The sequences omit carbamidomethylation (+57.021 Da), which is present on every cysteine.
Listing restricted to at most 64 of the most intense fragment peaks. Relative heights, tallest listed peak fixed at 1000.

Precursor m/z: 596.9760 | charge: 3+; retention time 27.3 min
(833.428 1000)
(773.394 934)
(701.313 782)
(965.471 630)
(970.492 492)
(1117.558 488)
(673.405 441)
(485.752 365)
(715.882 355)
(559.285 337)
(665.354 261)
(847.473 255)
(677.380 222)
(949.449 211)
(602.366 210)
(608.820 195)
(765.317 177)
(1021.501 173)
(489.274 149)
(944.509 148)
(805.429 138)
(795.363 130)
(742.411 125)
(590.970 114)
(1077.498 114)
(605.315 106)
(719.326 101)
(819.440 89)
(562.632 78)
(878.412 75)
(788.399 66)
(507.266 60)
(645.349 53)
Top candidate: DKDTLVFHCALSQVR
Est. probability: 99%
Mods: only the fixed ones; Elemental formula: C77H125N23O24S; Monoisotopic mass: 1787.8989 Da; Backbone bonds with an ion: 10 of 14; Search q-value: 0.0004; Stretches of unproven order: D1-K2, S12-R15
What each peak is: y8++ = 485.752, y4 = 489.274, y9++ = 559.285, precursor-H2O+++ = 590.970, y5 = 602.366, y10++ = 608.820, y11++ = 665.354, y6 = 673.405, y12++ = 715.882, y13++ = 773.394, b7 = 819.440, y7 = 833.428, y8 = 970.492, y9 = 1117.558

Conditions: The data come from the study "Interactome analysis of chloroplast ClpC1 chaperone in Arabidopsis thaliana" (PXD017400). organism=Arabidopsis thaliana. The sample: material: rosette leaf, StrepTactin affinity eluate. Peptides were generated by digestion with trypsin. Mass spectrometer used: Q Exactive.